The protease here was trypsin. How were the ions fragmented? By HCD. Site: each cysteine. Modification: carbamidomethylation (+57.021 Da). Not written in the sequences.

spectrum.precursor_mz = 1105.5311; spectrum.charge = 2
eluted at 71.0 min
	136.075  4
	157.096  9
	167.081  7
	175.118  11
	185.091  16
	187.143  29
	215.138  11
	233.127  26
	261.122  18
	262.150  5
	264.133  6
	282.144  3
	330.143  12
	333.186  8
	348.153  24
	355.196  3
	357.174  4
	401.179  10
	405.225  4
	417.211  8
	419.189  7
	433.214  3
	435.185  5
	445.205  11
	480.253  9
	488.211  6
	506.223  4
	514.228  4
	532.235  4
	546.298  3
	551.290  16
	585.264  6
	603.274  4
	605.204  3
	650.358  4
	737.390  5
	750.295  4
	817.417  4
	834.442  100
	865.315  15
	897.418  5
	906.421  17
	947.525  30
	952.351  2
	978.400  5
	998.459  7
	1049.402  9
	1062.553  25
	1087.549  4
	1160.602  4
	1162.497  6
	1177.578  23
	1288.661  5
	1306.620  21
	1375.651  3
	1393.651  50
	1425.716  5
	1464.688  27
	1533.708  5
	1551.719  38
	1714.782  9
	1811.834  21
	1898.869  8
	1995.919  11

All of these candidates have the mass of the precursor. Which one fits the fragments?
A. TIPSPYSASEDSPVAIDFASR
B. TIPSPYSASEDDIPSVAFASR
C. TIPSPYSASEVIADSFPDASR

B
b and y ions that find a matching peak: 18 for A, 22 for B and 16 for C.

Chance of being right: 99%
Peak annotations:
m/z 834.442: y8
m/z 1393.651: y13
m/z 1551.719: y15
m/z 947.525: y9
m/z 187.143: a2
m/z 1464.688: y14
m/z 233.127: PY-CO internal
m/z 1062.553: y10
m/z 348.153: SPY internal
m/z 1177.578: y11
m/z 1306.620: y12
m/z 1811.834: y17
m/z 261.122: PY internal
m/z 906.421: y17²⁺
m/z 185.091: PS internal
m/z 551.290: y5
m/z 330.143: SPY-H2O internal
m/z 175.118: y1
m/z 215.138: b2
m/z 1995.919: y19
m/z 445.205: PSPY internal
m/z 1714.782: y16
m/z 157.096: PS-CO internal
m/z 480.253: y4
m/z 1898.869: y18
m/z 333.186: y3
m/z 419.189: PYSA internal
m/z 998.459: y19²⁺
m/z 167.081: PS-H2O internal
m/z 264.133: PSP-H2O internal
m/z 737.390: y7
m/z 435.185: SPYS internal
m/z 897.418: y17-H2O²⁺
m/z 1533.708: y15-H2O
m/z 262.150: y2
m/z 136.075: Y immonium
m/z 532.235: PSPYS internal
m/z 506.223: PYSAS internal
m/z 603.274: PSPYSA internal
m/z 650.358: y6
m/z 282.144: PSP internal
m/z 355.196: PSVA internal
m/z 1375.651: y13-H2O